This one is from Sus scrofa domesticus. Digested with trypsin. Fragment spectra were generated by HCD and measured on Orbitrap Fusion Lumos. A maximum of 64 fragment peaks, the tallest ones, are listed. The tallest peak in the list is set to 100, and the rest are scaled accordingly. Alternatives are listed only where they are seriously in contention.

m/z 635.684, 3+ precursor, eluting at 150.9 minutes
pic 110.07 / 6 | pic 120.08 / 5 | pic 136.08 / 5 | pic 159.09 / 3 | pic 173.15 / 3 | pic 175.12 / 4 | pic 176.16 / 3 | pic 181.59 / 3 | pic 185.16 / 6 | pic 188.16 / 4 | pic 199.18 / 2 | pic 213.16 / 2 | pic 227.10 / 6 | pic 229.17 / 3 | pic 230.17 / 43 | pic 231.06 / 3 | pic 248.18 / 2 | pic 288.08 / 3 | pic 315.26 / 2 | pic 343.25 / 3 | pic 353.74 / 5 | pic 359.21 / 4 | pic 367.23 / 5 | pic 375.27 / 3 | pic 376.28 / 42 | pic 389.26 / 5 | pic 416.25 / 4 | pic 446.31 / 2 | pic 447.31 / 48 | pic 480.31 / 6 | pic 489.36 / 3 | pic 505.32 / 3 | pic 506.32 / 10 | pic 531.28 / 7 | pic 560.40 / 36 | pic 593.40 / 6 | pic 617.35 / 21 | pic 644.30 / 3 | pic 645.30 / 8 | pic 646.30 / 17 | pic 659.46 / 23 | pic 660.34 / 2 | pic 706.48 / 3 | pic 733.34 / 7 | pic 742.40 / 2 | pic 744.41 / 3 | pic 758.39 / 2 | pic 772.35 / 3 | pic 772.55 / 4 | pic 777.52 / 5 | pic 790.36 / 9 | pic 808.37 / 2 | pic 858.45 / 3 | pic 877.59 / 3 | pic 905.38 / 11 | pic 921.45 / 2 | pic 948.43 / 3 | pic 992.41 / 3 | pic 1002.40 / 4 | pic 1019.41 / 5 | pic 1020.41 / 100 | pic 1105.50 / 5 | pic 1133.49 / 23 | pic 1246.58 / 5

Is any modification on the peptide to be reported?
Modified: yes (a TMT 6/10/11-plex tag on the N-terminus, deamidation on N6 and a TMT 6/10/11-plex tag on K13).

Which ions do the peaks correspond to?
{"Imm-W": 159.09, "IV-CO internal": 185.16, "IV internal": 213.16, "tag ion": 230.17, "DD internal": 231.06, "GN(deam)D internal": 288.08, "y1+": 376.28, "b1+": 416.25, "y2+": 447.31, "b2+": 531.28, "y3+": 560.40, "b3+": 646.30, "y4+": 659.46, "b4+": 733.34, "b5-H2O+": 772.35, "y5+": 772.55, "b5+": 790.36, "b6+": 905.38, "a7+": 992.41, "b7-H2O+": 1002.40, "b7+": 1020.41, "a8+": 1105.50, "b8+": 1133.49, "b9+": 1246.58}

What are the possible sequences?
(tmt)-WDDSGN(deam)DIIVLAK(tmt) [0.99]